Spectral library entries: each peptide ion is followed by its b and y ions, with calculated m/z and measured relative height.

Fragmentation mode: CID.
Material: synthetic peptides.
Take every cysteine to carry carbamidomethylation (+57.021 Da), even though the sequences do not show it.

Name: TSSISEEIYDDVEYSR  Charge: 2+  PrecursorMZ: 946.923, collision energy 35
389.203 = 24 [b4] | 425.214 = 151 [y3] | 476.235 = 31 [b5] | 554.257 = 292 [y4] | 580.267 = 22 [y9^2] | 605.278 = 23 [b6] |
644.788 = 7 [y10^2] | 653.325 = 113 [y5] | 709.310 = 23 [y11^2] | 734.320 = 85 [b7] | 768.352 = 149 [y6] | 809.368 = 76 [y13^2] |
847.404 = 170 [b8] | 852.884 = 77 [y14^2] | 883.379 = 513 [y7] | 896.400 = 24 [y15^2] | 1010.468 = 77 [b9] | 1046.443 = 999 [y8] |
1125.495 = 83 [b10] | 1159.527 = 395 [y9] | 1240.522 = 49 [b11] | 1288.569 = 291 [y10] | 1339.590 = 100 [b12] | 1417.612 = 125 [y11] |
1468.633 = 117 [b13] | 1504.644 = 274 [y12] | 1617.728 = 16 [y13] | 1631.696 = 57 [b14] | 1704.760 = 6 [y14] | 1718.728 = 33 [b15]

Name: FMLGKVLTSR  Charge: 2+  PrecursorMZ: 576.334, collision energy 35
175.119 = 60 [y1] | 262.151 = 69 [y2] | 279.116 = 372 [b2] | 288.179 = 15 [y5^2] | 289.162 = 9 [b5^2] | 352.227 = 75 [y6^2] |
363.199 = 183 [y3] | 380.737 = 68 [y7^2] | 392.200 = 75 [b3] | 395.238 = 5 [b7^2] | 437.279 = 999 [y8^2] | 449.222 = 53 [b4] |
476.283 = 491 [y4] | 489.278 = 419 [b9^2] | 502.800 = 259 [y9^2] | 577.317 = 5 [b5] | 676.385 = 185 [b6] | 703.446 = 201 [y6] |
760.468 = 972 [y7] | 789.469 = 110 [b7] | 873.552 = 688 [y8] | 890.517 = 43 [b8] | 977.549 = 40 [b9] | 1004.592 = 76 [y9]

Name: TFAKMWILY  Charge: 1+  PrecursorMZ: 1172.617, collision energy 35
408.249 = 2 [y3] | 448.255 = 29 [b4] | 579.296 = 125 [b5] | 594.329 = 5 [y4] | 725.369 = 9 [y5] | 765.375 = 172 [b6] |
853.464 = 46 [y6] | 878.459 = 792 [b7] | 924.501 = 37 [y7] | 991.543 = 999 [b8]

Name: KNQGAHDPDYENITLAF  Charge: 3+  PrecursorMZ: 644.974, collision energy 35
186.106 = 1 [b3^2] | 237.123 = 46 [y2] | 243.145 = 1 [b2] | 250.135 = 1 [b5^2] | 350.207 = 9 [y3] | 371.204 = 2 [b3] |
376.178 = 5 [b7^2] | 428.225 = 2 [b4] | 451.255 = 22 [y4] | 482.218 = 6 [b9^2] | 499.262 = 3 [b5] | 564.339 = 8 [y5] |
628.271 = 18 [b11^2] | 636.321 = 44 [b6] | 678.382 = 3 [y6] | 685.292 = 13 [b12^2] | 717.830 = 2 [y12^2] | 741.834 = 100 [b13^2] |
751.348 = 6 [b7] | 753.349 = 7 [y13^2] | 792.358 = 110 [b14^2] | 807.425 = 2 [y7] | 848.401 = 6 [b8] | 848.900 = 609 [b15^2] |
884.418 = 999 [b16^2] | 902.910 = 10 [y16^2] | 963.428 = 1 [b9] | 970.488 = 16 [y8] | 1085.515 = 1 [y9] | 1126.491 = 1 [b10] |
1182.568 = 1 [y10] | 1297.595 = 1 [y11]

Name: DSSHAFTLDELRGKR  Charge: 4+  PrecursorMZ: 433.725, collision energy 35
172.784 = 1 [y4^3] | 175.119 = 77 [y1] | 203.066 = 51 [b2] | 210.478 = 1 [y5^3] | 214.082 = 3 [b4^2] | 249.601 = 2 [b5^2] |
253.493 = 6 [y6^3] | 258.672 = 2 [y4^2] | 291.835 = 25 [y7^3] | 303.214 = 1 [y2] | 315.214 = 185 [y5^2] | 323.135 = 25 [b6^2] |
329.530 = 85 [y8^3] | 363.212 = 85 [y9^3] | 373.659 = 40 [b7^2] | 379.735 = 78 [y6^2] | 412.235 = 36 [y10^3] | 427.157 = 8 [b4] |
437.249 = 40 [y7^2] | 458.221 = 1 [b12^3] | 477.228 = 1 [b13^3] | 481.600 = 23 [y12^3] | 487.714 = 10 [b9^2] | 493.791 = 212 [y8^2] |
498.194 = 23 [b5] | 510.611 = 999 [y13^3] | 516.336 = 7 [y4] | 519.927 = 3 [b14^3] | 539.622 = 161 [y14^3] | 544.315 = 304 [y9^2] |
552.236 = 14 [b10^2] | 617.849 = 33 [y10^2] | 629.421 = 2 [y5] | 645.263 = 31 [b6] | 653.367 = 37 [y11^2] | 686.828 = 1 [b12^2] |
715.339 = 1 [b13^2] | 721.897 = 2 [y12^2] | 746.310 = 32 [b7] | 859.394 = 3 [b8] | 974.421 = 1 [b9] | 1103.464 = 1 [b10]

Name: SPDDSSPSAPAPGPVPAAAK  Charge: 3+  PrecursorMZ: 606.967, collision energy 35
185.092 = 7 [b2] | 218.150 = 3 [y2] | 229.142 = 14 [y5^2] | 289.187 = 5 [y3] | 300.119 = 2 [b3] | 327.203 = 55 [y7^2] |
360.224 = 2 [y4] | 404.240 = 999 [y9^2] | 415.146 = 14 [b4] | 457.277 = 38 [y5] | 488.285 = 235 [y11^2] | 502.178 = 23 [b5] |
523.803 = 16 [y12^2] | 556.345 = 33 [y6] | 567.319 = 37 [y13^2] | 589.210 = 324 [b6] | 615.846 = 11 [y14^2] | 653.398 = 108 [y7] |
659.362 = 8 [y15^2] | 686.263 = 8 [b7] | 702.878 = 16 [y16^2] | 710.420 = 60 [y8] | 760.391 = 20 [y17^2] | 773.295 = 11 [b8] |
807.472 = 318 [y9] | 817.905 = 23 [y18^2] | 844.332 = 73 [b9] | 866.431 = 2 [y19^2] | 878.509 = 15 [y10] | 941.385 = 2 [b10] |
975.562 = 12 [y11] | 1012.422 = 213 [b11] | 1046.599 = 1 [y12] | 1166.496 = 7 [b13] | 1362.617 = 1 [b15]

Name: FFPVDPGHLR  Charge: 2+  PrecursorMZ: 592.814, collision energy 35
175.119 = 2 [y1] | 288.203 = 4 [y2] | 290.172 = 6 [y5^2] | 295.144 = 37 [b2] | 347.685 = 8 [y6^2] | 392.197 = 6 [b3] |
397.219 = 3 [y7^2] | 425.262 = 4 [y3] | 445.746 = 999 [y8^2] | 449.216 = 1 [b8^2] | 482.283 = 3 [y4] | 491.265 = 9 [b4] |
505.758 = 1 [b9^2] | 519.280 = 30 [y9^2] | 579.336 = 198 [y5] | 606.292 = 29 [b5] | 694.363 = 71 [y6] | 703.345 = 1 [b6] |
760.366 = 2 [b7] | 793.432 = 25 [y7] | 890.484 = 214 [y8] | 897.425 = 4 [b8] | 1010.509 = 4 [b9] | 1037.553 = 1 [y9]